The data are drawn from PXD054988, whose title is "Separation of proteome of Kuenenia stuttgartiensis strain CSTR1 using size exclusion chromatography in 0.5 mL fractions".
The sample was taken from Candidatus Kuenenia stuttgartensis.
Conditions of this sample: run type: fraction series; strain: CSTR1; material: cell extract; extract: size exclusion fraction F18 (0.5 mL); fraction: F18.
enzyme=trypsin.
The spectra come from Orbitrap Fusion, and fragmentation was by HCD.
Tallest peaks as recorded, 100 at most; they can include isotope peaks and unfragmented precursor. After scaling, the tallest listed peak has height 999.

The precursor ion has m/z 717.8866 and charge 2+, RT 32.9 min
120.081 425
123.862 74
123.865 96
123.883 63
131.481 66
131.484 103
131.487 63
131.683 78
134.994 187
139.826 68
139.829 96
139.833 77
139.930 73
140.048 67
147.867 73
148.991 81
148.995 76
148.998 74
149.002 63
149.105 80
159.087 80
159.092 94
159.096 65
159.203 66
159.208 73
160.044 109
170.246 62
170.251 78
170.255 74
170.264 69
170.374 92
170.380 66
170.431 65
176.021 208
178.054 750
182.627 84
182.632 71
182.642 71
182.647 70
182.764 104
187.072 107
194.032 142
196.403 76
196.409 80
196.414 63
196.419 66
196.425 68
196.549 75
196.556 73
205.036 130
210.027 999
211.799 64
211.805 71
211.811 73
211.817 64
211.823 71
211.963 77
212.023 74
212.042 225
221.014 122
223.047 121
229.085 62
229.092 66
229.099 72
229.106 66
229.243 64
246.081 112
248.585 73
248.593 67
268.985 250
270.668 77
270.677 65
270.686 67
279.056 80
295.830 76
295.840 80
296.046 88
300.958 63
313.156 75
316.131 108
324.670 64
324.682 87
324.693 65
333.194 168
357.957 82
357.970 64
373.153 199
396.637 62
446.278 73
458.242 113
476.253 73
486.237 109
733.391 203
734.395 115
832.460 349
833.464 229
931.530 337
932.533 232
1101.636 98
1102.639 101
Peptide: EGFGLVVSEALWK, probability 0.99
Modifications: none | Chemical formula: C68H103N15O19 | Precursor mass error: +2.2 ppm | Explained intensity: 25% | Backbone bonds with an ion: 7 of 12 | From protein: Trehalose synthase (treT, A0A6G7GT72) | Position in protein: 321-333 | Measured neutral mass: 1433.759 Da
Peak assignments:
120.081: imm. F
159.092: imm. W
187.072: b(2)
316.131: b(3)-H2O
333.194: y(2)
373.153: b(4)-H2O
446.278: y(3)
486.237: b(5)-H2O
733.391: y(6)
734.395: y(6) M+1
832.460: y(7)
833.464: y(7) M+1
931.530: y(8)
932.533: y(8) M+1
1101.636: y(10)
1102.639: y(10) M+1